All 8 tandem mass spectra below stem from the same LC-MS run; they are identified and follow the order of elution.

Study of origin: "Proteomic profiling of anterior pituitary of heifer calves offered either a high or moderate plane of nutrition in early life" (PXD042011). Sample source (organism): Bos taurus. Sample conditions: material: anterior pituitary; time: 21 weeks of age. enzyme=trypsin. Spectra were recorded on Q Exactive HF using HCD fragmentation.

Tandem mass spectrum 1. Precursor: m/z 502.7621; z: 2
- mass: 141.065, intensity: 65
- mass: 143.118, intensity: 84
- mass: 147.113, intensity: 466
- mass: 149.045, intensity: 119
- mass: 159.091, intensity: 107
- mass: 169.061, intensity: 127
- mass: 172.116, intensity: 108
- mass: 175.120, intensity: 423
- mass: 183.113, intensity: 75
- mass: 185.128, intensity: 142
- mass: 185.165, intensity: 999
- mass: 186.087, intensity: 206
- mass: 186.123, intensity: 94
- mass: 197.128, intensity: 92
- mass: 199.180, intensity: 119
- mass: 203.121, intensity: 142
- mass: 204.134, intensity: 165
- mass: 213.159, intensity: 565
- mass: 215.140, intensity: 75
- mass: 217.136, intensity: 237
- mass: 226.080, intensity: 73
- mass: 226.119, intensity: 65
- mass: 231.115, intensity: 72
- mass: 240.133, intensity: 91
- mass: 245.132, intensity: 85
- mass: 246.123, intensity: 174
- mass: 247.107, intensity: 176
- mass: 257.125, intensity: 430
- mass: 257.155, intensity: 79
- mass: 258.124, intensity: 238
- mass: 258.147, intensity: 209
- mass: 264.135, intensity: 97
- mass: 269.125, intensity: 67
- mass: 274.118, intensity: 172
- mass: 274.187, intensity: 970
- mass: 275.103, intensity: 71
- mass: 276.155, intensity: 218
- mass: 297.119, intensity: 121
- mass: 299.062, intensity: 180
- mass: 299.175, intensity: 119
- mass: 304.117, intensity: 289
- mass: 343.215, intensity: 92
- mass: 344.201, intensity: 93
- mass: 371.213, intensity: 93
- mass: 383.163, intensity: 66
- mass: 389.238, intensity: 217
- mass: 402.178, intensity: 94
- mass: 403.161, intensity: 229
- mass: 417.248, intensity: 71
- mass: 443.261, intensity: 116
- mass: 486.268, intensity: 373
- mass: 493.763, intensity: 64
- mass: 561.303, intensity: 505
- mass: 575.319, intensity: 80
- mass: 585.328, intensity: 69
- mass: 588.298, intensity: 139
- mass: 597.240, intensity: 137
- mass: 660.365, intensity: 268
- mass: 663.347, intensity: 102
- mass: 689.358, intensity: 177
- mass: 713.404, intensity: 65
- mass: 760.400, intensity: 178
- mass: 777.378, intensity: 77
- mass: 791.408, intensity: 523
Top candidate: QYQVPDVR
Posterior probability: 98%
Runners-up: none in contention
What each peak is:
- y1+, 175.12
- a2+, 264.14
- b2-H2O+, 274.12
- y2+, 274.19
- b2-NH3+, 275.10
- b3-H2O+, 402.18
- b3-NH3+, 403.16
- y4+, 486.27
- precursor-H2O++, 493.76
- y5+, 585.33
- y6+, 713.40
Likely also present: VIMVGSGGVGK/2 at m/z 502.28, with y1+ 147.11, y2+ 204.13, b2+ 213.16, b3+ 344.20, y5+ 417.25, y7+ 561.30, y8+ 660.37, y9+ 791.41

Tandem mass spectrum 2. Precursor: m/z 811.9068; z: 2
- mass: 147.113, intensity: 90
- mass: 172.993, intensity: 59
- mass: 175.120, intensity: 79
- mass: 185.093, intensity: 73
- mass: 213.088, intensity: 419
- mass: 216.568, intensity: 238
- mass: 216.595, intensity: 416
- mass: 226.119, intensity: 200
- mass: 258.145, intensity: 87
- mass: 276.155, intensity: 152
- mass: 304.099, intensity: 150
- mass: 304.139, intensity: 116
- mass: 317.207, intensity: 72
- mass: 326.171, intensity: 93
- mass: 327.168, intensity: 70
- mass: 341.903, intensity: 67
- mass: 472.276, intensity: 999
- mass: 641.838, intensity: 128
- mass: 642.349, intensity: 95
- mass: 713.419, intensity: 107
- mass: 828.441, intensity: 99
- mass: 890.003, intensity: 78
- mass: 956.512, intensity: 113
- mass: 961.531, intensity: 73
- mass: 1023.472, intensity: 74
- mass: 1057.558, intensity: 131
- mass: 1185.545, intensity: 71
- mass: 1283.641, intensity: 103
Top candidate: GAPDPQTQDAGIPVEK
Posterior probability: 99%
Runners-up: none in contention
What each peak is:
- y1+, 147.11
- internal-PD-CO, 185.09
- internal-PD, 213.09
- b3+, 226.12
- y2-H2O+, 258.15
- y2+, 276.16
- internal-PVE, 326.17
- internal-PQT, 327.17
- y4+, 472.28
- y12++, 641.84
- y7+, 713.42
- y8+, 828.44
- y9+, 956.51
- y10+, 1057.56

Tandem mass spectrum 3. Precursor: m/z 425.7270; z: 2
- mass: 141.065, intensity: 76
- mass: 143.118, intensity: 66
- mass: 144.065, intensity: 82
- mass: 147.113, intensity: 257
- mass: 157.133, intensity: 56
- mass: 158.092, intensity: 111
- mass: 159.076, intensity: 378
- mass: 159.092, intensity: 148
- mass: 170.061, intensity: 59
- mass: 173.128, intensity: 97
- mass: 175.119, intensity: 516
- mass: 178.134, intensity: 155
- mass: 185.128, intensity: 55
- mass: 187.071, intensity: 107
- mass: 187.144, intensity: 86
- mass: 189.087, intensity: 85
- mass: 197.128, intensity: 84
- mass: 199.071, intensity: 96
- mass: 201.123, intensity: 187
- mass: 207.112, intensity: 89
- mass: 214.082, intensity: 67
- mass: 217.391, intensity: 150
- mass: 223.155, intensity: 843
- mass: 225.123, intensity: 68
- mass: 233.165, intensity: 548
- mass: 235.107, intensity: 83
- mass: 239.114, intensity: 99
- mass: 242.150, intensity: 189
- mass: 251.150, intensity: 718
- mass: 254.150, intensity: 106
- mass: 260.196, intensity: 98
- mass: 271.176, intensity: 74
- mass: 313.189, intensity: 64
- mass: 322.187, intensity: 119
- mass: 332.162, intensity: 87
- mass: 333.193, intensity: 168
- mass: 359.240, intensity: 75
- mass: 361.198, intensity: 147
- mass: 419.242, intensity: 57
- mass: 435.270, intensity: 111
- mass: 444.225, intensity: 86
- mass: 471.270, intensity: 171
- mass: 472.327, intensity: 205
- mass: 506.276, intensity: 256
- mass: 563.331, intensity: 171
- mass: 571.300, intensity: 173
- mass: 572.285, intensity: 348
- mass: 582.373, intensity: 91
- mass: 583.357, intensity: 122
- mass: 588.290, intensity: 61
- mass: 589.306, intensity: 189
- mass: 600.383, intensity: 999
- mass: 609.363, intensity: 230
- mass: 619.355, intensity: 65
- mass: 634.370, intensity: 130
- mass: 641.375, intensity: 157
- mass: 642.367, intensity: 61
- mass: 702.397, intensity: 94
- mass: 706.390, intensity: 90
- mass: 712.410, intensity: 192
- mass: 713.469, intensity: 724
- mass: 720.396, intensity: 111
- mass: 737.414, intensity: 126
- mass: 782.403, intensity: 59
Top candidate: GSSLSIMR
Posterior probability: 90%
Runners-up: none in contention
What each peak is:
- y1-NH3+, 158.09
- y1+, 175.12
- b3-H2O+, 214.08
- y3+, 419.24
- y4+, 506.28
- y5+, 619.36
- y6+, 706.39

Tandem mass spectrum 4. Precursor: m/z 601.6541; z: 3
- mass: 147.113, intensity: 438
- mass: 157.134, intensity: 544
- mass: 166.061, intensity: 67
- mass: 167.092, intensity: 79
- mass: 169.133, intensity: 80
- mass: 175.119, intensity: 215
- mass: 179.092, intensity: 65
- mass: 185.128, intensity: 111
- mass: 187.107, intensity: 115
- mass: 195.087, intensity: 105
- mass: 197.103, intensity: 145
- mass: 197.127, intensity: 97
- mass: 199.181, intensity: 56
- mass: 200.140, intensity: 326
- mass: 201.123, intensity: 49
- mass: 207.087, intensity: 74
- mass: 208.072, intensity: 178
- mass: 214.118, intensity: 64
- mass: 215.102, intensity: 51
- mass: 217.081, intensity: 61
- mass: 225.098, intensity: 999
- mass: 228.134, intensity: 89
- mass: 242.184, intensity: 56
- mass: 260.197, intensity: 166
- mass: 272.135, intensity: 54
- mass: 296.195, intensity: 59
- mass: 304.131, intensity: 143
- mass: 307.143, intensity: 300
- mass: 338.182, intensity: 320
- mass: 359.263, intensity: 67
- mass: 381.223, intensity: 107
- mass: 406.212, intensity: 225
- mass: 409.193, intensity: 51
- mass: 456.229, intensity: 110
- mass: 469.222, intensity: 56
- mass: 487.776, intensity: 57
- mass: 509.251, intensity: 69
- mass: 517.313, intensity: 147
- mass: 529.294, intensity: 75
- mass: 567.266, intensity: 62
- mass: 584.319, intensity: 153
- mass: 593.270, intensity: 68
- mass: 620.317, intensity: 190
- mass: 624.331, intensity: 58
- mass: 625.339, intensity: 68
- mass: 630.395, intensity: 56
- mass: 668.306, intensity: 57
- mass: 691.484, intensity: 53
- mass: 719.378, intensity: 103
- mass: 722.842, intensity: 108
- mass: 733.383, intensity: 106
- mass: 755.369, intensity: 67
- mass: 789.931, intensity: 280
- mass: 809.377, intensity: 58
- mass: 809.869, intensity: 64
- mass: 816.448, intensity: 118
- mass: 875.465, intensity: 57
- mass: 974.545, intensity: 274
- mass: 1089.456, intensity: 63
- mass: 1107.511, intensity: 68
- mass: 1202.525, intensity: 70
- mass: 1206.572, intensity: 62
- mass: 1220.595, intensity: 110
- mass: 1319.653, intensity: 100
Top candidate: SHLMYAVREEVEVLK
Posterior probability: 90%
Runners-up: none in contention
What each peak is:
- y1+, 147.11
- a2+, 197.10
- b2-H2O+, 207.09
- b2+, 225.10
- y2-H2O+, 242.18
- y2+, 260.20
- b3+, 338.18
- y3+, 359.26
- b4+, 469.22
- b12++, 722.84
- y12++, 733.38
- y13++, 789.93
Likely also present: AISEAKLEEYTGTMMK/3 at m/z 601.30, with b2+ 185.13, y3+ 409.19, y5+ 567.27, y6+ 668.31, y9+ 1089.46

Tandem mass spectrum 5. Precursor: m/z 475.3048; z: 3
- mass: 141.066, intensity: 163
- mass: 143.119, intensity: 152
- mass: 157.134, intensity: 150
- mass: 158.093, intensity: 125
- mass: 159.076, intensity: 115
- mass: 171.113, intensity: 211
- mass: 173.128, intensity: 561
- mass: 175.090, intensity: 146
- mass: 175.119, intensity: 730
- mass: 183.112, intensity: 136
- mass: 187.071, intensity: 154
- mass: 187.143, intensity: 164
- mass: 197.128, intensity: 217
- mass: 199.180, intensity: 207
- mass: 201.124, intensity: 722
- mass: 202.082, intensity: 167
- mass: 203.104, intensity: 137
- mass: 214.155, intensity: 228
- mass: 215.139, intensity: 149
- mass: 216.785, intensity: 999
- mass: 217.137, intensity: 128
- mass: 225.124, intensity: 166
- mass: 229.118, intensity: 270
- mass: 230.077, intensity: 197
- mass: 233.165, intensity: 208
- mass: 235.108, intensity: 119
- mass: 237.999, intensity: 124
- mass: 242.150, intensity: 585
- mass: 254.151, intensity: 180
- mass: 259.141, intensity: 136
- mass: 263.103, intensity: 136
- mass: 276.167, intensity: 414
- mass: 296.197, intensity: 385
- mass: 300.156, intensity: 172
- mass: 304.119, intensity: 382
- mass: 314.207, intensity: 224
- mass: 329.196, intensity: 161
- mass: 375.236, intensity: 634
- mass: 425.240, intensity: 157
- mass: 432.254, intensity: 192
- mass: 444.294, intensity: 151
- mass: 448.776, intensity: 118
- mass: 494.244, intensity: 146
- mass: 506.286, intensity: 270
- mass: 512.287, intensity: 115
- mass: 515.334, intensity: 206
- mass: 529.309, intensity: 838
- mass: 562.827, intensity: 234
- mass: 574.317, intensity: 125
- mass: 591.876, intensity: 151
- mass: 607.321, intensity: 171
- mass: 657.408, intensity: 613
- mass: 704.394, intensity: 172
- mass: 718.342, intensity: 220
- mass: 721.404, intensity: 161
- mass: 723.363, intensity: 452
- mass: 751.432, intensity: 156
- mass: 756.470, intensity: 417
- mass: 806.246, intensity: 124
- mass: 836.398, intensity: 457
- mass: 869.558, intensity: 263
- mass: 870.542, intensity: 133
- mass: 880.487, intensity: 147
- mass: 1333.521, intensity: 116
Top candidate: IQLTVLVKPSGIR
Posterior probability: 99%
Runners-up: none in contention
What each peak is:
- y1-NH3+, 158.09
- y1+, 175.12
- a2+, 214.16
- b2-NH3+, 225.12
- b2+, 242.15
- internal-LTV-H2O, 296.20
- internal-LTV, 314.21
- y4+, 432.25
- y5-NH3+, 512.29
- y5+, 529.31
- y11++, 591.88
- y6+, 657.41
- y7+, 756.47
- y8+, 869.56

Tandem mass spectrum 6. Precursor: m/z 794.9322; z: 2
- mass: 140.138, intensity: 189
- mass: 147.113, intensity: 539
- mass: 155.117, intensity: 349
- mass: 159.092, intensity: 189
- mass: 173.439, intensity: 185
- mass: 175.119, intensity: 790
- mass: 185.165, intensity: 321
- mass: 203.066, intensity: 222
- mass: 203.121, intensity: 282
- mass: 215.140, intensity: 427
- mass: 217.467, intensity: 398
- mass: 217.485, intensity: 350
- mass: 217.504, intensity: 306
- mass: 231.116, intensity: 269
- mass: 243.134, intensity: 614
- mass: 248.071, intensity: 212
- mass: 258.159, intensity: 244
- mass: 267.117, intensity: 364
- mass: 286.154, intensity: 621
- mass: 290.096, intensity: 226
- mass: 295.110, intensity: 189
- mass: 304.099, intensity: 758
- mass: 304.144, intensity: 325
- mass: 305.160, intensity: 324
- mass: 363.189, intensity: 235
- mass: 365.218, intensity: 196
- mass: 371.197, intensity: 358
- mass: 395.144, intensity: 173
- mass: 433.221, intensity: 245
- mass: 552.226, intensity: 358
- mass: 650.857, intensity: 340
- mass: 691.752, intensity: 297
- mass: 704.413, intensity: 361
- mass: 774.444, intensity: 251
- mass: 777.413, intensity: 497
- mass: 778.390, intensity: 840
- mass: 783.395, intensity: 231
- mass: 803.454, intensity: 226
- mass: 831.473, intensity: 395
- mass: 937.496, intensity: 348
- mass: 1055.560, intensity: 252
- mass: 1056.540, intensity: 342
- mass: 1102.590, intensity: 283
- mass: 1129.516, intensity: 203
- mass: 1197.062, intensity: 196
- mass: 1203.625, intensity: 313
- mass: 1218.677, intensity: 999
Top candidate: LEQPALYQVALSEK
Posterior probability: 90%
Runners-up: none in contention
What each peak is:
- y1+, 147.11
- a2+, 215.14
- b2+, 243.13
- y3+, 363.19
- b3+, 371.20
- y7+, 774.44
- y8+, 937.50
- y11+, 1218.68

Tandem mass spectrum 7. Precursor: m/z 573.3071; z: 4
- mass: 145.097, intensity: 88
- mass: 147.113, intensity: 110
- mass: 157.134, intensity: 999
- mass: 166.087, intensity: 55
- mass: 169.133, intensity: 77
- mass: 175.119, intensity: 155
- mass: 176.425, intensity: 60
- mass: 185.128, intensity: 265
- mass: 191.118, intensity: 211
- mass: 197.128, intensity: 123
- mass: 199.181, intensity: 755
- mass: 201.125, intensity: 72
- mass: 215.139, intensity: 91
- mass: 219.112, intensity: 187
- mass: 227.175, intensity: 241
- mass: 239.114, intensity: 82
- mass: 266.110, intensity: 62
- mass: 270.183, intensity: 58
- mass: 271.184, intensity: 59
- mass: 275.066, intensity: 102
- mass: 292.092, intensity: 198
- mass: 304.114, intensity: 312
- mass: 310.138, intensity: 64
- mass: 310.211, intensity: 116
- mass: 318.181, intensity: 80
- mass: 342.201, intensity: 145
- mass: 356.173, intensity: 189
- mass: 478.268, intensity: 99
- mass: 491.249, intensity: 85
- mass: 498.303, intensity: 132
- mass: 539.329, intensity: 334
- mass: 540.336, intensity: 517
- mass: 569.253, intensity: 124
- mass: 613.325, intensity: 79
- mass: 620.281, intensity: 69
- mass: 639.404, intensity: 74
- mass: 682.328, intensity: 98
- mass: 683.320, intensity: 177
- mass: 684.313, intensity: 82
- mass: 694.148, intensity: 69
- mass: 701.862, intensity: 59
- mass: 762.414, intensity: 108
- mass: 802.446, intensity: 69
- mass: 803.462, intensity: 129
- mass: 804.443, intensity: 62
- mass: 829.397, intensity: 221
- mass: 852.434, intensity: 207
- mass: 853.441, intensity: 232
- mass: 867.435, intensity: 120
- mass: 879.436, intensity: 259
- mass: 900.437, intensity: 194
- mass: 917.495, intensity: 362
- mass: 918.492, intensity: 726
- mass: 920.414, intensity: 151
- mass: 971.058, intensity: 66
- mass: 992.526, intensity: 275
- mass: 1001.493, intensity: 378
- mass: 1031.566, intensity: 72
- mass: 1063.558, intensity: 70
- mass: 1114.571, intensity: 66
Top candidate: ALAFHPTEPVLITASEDHTLK
Posterior probability: 99%
Runners-up: none in contention
What each peak is:
- y1+, 147.11
- a2+, 157.13
- b2+, 185.13
- internal-PVL, 310.21
- internal-AFH, 356.17
- y4+, 498.30
- y5+, 613.33
- y7+, 829.40
- b8+, 867.44
- y8+, 900.44
- y9+, 1001.49
- b10+, 1063.56
- y10+, 1114.57

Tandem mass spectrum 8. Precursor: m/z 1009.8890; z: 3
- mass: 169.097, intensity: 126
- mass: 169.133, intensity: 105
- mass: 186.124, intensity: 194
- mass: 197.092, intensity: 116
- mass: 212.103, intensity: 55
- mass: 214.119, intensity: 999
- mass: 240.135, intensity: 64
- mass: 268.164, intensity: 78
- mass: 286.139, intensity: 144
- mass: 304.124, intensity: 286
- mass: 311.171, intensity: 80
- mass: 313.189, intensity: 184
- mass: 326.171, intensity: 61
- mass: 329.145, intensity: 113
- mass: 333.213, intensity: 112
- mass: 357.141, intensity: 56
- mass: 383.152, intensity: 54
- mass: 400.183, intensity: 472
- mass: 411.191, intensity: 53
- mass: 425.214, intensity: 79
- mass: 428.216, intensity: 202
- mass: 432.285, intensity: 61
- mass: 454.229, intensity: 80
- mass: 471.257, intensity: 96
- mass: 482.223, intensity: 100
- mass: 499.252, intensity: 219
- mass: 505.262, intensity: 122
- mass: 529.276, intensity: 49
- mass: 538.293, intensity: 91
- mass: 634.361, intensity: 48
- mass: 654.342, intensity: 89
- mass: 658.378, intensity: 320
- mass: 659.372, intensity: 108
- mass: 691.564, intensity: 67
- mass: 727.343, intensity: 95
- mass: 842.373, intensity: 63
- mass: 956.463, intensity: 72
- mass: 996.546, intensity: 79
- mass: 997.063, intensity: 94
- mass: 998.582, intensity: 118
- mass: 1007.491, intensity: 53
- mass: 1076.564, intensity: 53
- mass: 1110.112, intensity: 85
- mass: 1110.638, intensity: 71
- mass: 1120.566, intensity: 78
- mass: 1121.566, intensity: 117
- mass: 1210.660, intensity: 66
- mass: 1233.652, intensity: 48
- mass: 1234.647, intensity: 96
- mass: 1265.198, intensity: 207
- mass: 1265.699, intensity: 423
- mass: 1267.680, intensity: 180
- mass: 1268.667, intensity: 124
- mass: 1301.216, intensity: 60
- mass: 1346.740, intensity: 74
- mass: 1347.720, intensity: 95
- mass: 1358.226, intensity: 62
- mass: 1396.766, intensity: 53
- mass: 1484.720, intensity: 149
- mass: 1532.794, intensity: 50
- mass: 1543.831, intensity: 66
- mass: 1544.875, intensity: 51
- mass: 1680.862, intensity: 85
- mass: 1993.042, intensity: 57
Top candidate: VNVDAPNVNIGGLAANLKGPDVQLPEVSVK
Posterior probability: 90%
Runners-up: none in contention
What each peak is:
- internal-AP, 169.10
- a2+, 186.12
- b2-NH3+, 197.09
- internal-PN, 212.10
- b2+, 214.12
- internal-VDA, 286.14
- internal-PNV, 311.17
- b3+, 313.19
- internal-PEV, 326.17
- internal-NVD, 329.15
- y3+, 333.21
- internal-NVDA, 400.18
- b4-NH3+, 411.19
- internal-PNVN, 425.21
- b4+, 428.22
- y4+, 432.29
- a5+, 471.26
- b5-NH3+, 482.22
- b5+, 499.25
- internal-PNVNI, 538.29
- y12++, 634.36
- y6+, 658.38
- y20++, 996.55
- y9+, 998.58
- y22++, 1110.11
- b23-NH3++, 1120.57
- y11+, 1210.66
- y25++, 1265.20
- y25++ iso1, 1265.70
- y12+, 1267.68
- y27++, 1358.23